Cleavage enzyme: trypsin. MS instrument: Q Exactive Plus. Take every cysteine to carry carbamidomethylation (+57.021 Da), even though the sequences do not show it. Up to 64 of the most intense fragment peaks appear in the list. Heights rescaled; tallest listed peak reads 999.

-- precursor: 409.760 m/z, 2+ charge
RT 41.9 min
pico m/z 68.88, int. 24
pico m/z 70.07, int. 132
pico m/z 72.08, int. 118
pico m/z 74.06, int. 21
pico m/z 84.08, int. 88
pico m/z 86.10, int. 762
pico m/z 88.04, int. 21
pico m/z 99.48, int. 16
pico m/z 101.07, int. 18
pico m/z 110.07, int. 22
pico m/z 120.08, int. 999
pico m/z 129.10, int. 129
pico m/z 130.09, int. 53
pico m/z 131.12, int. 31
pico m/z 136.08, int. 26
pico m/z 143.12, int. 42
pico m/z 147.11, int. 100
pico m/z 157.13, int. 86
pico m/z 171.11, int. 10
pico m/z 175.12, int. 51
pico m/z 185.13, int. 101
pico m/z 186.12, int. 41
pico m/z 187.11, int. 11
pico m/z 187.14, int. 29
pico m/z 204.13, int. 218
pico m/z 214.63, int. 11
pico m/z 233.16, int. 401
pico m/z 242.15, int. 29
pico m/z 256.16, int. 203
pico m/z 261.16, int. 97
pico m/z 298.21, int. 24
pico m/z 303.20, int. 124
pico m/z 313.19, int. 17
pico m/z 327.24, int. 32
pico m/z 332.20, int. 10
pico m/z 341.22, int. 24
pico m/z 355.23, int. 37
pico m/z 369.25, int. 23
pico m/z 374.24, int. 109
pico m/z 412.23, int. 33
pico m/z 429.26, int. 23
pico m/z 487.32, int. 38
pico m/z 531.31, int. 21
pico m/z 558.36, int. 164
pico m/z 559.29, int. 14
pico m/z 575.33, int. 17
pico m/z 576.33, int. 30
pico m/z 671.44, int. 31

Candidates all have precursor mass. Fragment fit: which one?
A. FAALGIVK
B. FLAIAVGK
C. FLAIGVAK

B, namely FLAIAVGK.

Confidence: 99%
Assignments: 72.08: imm V, 84.08: imm K-NH3, 86.10: imm L/I, 120.08: imm F, 129.10: y1-H2O, 130.09: y1-NH3, 143.12: int(AV-CO), 147.11: y1, 157.13: int(LA-CO), 171.11: int(AV), 185.13: int(LA), 186.12: y2-H2O, 187.11: y2-NH3, 204.13: y2, 233.16: a2, 256.16: int(AIA), 261.16: b2, 298.21: int(LAI), 303.20: y3, 332.20: b3, 341.22: int(IAVG), 355.23: int(AIAV), 369.25: int(LAIA), 374.24: y4, 487.32: y5, 558.36: y6, 671.44: y7